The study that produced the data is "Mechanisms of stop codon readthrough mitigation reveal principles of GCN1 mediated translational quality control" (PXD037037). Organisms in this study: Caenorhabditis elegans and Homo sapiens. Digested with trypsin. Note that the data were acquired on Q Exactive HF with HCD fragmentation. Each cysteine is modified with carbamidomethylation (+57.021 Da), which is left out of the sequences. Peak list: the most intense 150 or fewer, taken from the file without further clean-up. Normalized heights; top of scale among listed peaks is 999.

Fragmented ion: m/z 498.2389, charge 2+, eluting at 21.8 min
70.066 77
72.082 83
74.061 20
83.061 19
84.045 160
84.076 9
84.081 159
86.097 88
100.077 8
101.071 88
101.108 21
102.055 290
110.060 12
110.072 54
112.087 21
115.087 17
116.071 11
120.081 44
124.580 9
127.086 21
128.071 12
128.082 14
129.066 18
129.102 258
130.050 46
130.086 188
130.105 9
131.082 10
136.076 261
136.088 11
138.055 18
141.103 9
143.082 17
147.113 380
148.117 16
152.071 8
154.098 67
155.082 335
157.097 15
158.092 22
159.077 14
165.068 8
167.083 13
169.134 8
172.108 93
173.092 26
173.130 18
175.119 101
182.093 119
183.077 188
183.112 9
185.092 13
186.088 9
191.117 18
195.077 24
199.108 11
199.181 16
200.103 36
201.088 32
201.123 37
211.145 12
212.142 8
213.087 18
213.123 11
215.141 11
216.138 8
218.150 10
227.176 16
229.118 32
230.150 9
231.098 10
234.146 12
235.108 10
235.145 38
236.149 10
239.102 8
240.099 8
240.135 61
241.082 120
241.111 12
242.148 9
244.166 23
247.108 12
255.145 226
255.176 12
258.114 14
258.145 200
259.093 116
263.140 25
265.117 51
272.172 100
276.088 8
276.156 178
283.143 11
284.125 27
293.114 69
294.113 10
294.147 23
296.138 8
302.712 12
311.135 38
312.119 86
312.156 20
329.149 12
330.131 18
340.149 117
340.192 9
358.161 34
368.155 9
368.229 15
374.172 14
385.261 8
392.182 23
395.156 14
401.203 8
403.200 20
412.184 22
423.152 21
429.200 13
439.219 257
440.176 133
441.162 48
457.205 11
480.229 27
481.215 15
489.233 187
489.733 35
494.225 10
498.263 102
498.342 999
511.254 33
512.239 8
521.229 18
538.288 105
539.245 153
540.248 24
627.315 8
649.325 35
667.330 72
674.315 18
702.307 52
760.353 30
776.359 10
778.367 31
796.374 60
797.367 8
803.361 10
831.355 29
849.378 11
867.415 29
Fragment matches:
y1: 147.113
Imm-E: 102.055
Imm-Y: 136.076
y1-H2O: 129.102
y3: 439.219
y2-H2O: 258.145
y1-NH3: 130.086
b2-NH3: 183.077
precursor-H2O^2: 489.233
y2: 276.156
Imm-E-H2O: 84.045
Imm-K-NH3: 84.081
b5-H2O: 539.245
b4-H2O: 440.176
internal-EE-H2O: 241.082
b2-H2O: 182.093
internal-EEV-H2O: 340.149
internal-EE: 259.093
y4: 538.288
a2: 172.108
a1: 101.071
b3-NH3: 312.119
Imm-V: 72.082
y5: 667.330
internal-YE: 293.114
y6: 796.374
b6-H2O: 702.307
internal-YE-CO: 265.117
b4-NH3: 441.162
internal-VY-CO: 235.145
b3-H2O: 311.135
internal-EV-CO: 201.123
b2: 200.103
precursor-H2O^2+i: 489.733
y5-H2O: 649.325
internal-EEV: 358.161
internal-AE: 201.088
internal-EV: 229.118
y6-H2O: 778.367
b7-H2O: 831.355
y7: 867.415
internal-AE-CO: 173.092
internal-VY: 263.140
b5-H2O+i: 540.248
internal-EVY: 392.182
Imm-K: 101.108
internal-AEE: 330.131
y1+i: 148.117
internal-EVY-H2O: 374.172
internal-AEEV: 429.200
b3: 329.149
internal-EE-CO: 231.098
internal-VY-CO+i: 236.149
y1-H2O+i: 130.105
Possible identities:
- QAEEVYEK (99%)
Mods: none; Monoisotopic mass: 994.4607 Da; Bonds covered: 7 of 7; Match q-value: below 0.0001; Source protein: Importin N-terminal domain-containing protein (imb-3, Q9N5V3); Position in protein: 23-30; Protein's organism: Caenorhabditis elegans; Precursor neutral mass: 994.463 Da